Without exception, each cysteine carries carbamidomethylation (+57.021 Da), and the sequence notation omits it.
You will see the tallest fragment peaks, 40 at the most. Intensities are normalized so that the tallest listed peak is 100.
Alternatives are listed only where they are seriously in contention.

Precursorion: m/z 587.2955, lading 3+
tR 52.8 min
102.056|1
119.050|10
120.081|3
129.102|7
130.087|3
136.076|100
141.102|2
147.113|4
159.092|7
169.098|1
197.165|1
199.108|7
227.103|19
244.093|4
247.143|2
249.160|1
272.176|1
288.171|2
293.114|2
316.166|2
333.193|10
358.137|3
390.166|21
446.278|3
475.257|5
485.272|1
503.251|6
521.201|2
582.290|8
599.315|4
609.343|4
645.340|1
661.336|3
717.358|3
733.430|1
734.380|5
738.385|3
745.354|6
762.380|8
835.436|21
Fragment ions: 147.113 is y1+ | 333.193 is y2+ | 446.278 is y3+ | 609.343 is y4+ | 738.385 is y5+ | 835.436 is y6+ | 485.272 is b4+ | 599.315 is b5+ | 762.380 is b6+ | 129.102 is y1-H2O+ | 130.087 is y1-NH3+ | 316.166 is y2-NH3+ | 582.290 is b5-NH3+ | 745.354 is b6-NH3+ | 734.380 is a6+ | 199.108 is int PE-CO | 227.103 is int PE | 244.093 is int NE | 293.114 is int EY | 358.137 is int NEN | 390.166 is int YPE | 503.251 is int PEYL | 521.201 is int NENY | 102.056 is immonium E | 136.076 is immonium Y | 159.092 is immonium W
Interpretation: KINENYYPEYLWK
Match probability: 0.99
Molecular formula: C85H118N18O23
Precursor mass error: +1.7 ppm
Matched intensity: 88%
Protein: Nucleotidyl transferase domain-containing protein (FUT82_15020, A0A0B7GYW3)
Protein positions: 293-305
Observed mass: 1758.865 Da
Order not shown by the fragments: K1-E4

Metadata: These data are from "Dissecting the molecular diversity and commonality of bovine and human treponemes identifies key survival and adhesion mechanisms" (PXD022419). The sample: material: cell pellet. Enzyme used for proteolysis: trypsin. What were the spectra measured on? Q Exactive.